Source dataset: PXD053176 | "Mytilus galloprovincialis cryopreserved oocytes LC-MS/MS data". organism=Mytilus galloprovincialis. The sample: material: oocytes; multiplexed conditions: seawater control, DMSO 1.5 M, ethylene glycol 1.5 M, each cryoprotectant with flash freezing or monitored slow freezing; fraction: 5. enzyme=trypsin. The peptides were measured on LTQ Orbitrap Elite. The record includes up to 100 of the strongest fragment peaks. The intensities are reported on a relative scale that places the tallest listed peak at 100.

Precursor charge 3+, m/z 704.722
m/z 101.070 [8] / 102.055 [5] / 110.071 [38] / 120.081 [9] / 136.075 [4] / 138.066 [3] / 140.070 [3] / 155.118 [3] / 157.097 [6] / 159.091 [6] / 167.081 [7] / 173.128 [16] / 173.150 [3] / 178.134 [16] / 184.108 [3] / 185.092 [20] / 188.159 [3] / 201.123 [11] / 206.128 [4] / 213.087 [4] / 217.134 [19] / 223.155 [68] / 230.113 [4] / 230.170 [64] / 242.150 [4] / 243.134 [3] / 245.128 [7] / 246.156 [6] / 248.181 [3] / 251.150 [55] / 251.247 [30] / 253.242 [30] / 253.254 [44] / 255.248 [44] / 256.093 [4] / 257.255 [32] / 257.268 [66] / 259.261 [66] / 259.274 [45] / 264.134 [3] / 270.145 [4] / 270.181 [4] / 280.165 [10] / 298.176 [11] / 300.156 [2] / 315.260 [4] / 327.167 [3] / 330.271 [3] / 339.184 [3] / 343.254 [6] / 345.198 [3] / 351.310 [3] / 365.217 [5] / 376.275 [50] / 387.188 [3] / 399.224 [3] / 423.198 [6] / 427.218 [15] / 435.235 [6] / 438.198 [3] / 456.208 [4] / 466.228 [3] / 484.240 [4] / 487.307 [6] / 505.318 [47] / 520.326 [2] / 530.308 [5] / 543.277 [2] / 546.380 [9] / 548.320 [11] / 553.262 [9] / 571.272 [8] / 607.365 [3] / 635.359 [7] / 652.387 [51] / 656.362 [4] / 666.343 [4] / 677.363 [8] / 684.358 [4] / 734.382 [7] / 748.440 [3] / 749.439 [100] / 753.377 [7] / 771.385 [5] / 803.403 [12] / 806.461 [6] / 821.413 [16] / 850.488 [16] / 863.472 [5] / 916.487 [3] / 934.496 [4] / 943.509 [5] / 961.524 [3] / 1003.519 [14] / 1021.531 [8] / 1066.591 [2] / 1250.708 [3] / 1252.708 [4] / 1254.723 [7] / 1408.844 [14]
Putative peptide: HLPSIEGSLSLQTPFEK(tmt) [99%]
Mods: a TMT 6/10/11-plex tag on K17
Elemental formula: C93[13C]4H155N22[15N]O29
Explained intensity: 58%
Cleavages seen: 13 of 16
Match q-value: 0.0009
Order taken from the database: H1-L2, P3-S4, L11-Q12
Peak identities: 101.070: immonium Q | 102.055: immonium E | 110.071: immonium H | 120.081: immonium F | 157.097: PS-CO internal | 167.081: PS-H2O internal | 173.128: SI-CO internal | 185.092: PS internal | 201.123: SI internal | 217.134: PF-CO internal | 223.155: a2 | 230.113: QT internal | 230.170: tag ion | 242.150: LQ internal | 243.134: IE internal | 245.128: PF internal | 251.150: b2 | 280.165: LPS-H2O internal | 298.176: LPS internal | 300.156: IEG internal | 327.167: QTP internal | 339.184: b6^2 | 376.275: y1 | 387.188: SIEG internal | 427.218: PSIE internal | 435.235: b4 | 484.240: PSIEG internal | 487.307: y2-H2O | 505.318: y2 | 520.326: a5 | 530.308: b5-H2O | 548.320: b5 | 571.272: PSIEGS internal | 635.359: y3-NH3 | 652.387: y3 | 677.363: b6 | 734.382: b7 | 749.439: y4 | 803.403: b8-H2O | 821.413: b8 | 850.488: y5 | 916.487: b9-H2O | 934.496: b9 | 961.524: y6-NH3 | 1003.519: b10-H2O | 1021.531: b10